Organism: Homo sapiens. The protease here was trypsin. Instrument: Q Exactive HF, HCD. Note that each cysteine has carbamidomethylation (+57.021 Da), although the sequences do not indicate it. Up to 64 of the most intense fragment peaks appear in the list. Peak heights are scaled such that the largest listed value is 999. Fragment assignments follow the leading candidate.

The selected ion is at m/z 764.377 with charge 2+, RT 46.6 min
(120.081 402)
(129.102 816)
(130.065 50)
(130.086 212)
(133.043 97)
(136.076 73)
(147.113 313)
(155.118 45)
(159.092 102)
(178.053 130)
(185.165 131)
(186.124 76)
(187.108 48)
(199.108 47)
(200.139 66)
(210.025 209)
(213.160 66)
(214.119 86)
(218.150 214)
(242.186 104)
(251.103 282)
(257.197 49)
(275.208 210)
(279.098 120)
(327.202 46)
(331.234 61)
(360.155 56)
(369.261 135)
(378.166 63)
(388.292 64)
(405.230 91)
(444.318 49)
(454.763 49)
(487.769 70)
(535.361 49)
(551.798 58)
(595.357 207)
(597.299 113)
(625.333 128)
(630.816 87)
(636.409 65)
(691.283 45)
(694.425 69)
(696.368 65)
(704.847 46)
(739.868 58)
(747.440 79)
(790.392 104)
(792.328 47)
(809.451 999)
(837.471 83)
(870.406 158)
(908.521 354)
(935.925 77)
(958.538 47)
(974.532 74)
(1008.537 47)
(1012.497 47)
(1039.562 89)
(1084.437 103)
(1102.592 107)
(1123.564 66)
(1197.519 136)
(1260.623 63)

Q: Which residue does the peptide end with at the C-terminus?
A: K = lysine.

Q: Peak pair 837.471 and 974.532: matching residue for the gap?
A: The separation is 137.061, consistent with histidine (H) at residue mass 137.059.

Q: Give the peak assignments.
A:
ion	m/z
y1+ +K	147.11
y2+ +A	218.15
y3+ +L	331.23
y4+ +L	444.32
y7+ +TYE	837.47
y8+ +H	974.53
y8++	487.77
y10+ +GA	1102.59
y10++	551.80
y11++ +F	625.33
b2+ +DY	279.10
b6+	691.28
b7+ +T	792.33
b9+ +YE	1084.44
b10+ +L	1197.52
y1-H2O+	129.10
y1-NH3+	130.09
y2-H2O+	200.14
a2+	251.10
F immonium	120.08
Y immonium	136.08

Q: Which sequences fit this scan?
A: DYFGAHTYELLAK
Confidence: near certain, 99%

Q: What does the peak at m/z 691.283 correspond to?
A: mz=691.283; ion=b6+; description=the first 6 residues (DYFGAH), charge 1+

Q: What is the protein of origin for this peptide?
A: 6-phosphogluconate dehydrogenase, decarboxylating (PGD, P52209), residues 448 to 460.

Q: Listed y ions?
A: y1, y2, y3, y4, y7, y8, y10 and y11.

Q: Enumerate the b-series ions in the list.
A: b2, b6, b7, b9 and b10.